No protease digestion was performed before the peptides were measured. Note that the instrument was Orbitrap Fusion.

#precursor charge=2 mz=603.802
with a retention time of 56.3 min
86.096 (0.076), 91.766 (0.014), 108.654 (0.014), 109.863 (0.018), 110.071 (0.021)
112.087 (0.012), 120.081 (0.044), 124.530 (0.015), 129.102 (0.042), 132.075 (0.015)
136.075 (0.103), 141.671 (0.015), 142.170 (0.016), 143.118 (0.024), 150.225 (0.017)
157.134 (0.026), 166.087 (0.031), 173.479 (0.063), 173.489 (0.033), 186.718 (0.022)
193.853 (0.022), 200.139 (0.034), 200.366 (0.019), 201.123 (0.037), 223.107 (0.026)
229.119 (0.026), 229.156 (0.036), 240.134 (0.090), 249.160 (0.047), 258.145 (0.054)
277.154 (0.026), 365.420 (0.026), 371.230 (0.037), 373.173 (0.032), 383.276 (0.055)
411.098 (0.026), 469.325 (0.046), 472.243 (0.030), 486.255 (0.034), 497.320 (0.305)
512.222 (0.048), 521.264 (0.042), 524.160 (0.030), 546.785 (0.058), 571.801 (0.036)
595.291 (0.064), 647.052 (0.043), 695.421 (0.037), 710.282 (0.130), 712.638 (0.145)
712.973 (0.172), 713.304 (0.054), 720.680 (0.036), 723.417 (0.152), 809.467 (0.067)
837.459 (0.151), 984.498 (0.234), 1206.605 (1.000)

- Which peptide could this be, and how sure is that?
  RLINPENM[+15.9949]GF (confidence 0.99)

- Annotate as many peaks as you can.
  86.096: immonium L/I, 112.087: immonium R-NH3, 120.081: immonium F, 166.087: y1, 223.107: y2, 383.276: b3, 469.325: a4, 497.320: b4, 521.264: b9++, 571.801: p-CH4SO++, 595.291: p-NH3++, 695.421: a6, 710.282: y6, 723.417: b6, 809.467: a7, 837.459: b7, 984.498: b8

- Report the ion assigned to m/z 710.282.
  At m/z 710.282: y6, corresponding to the last 6 residues (PENMGF), charge 1+.

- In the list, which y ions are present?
  y1, y2 and y6.